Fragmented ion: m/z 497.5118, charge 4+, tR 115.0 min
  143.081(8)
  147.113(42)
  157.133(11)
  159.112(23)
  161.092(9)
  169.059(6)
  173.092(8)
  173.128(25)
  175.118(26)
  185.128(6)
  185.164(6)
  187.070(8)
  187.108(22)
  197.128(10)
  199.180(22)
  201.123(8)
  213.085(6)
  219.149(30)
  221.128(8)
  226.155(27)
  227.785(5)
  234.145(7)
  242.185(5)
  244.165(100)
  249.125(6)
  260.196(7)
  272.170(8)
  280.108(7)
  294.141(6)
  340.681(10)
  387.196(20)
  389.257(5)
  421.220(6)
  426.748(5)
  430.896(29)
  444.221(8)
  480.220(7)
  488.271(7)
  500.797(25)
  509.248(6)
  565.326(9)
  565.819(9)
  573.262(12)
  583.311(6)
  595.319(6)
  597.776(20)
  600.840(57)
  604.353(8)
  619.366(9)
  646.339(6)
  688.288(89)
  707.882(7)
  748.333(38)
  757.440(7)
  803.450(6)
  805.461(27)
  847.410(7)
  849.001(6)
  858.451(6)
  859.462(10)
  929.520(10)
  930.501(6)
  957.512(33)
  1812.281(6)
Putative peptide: RTEGEDVAEARPIGYVPK
Match probability: 99%
Competing matches: none close
Chemical formula: C86H139N25O29 | Monoisotopic mass: 1986.0171 Da | Matched intensity: 40% | Cleavages seen: 9 of 17 | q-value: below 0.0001 | Protein: phosphoenolpyruvate carboxykinase (GTP) (TRIADDRAFT_49773, B3RIR2) | Position in protein: 529-546
Annotation: 244.17 = y2, 688.29 = b6, 600.84 = y11^2, 147.11 = y1, 226.16 = y2-18, 500.80 = y9^2, 387.20 = b3, 573.26 = b5, 565.33 = y10^2, 444.22 = b4, 707.88 = y13^2

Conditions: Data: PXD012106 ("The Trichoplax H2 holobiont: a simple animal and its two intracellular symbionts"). Sample from Trichoplax sp. H2. Sample conditions: material: whole animals. Peptides were produced with trypsin as the protease. MS2 spectra: HCD, acquired on Q Exactive.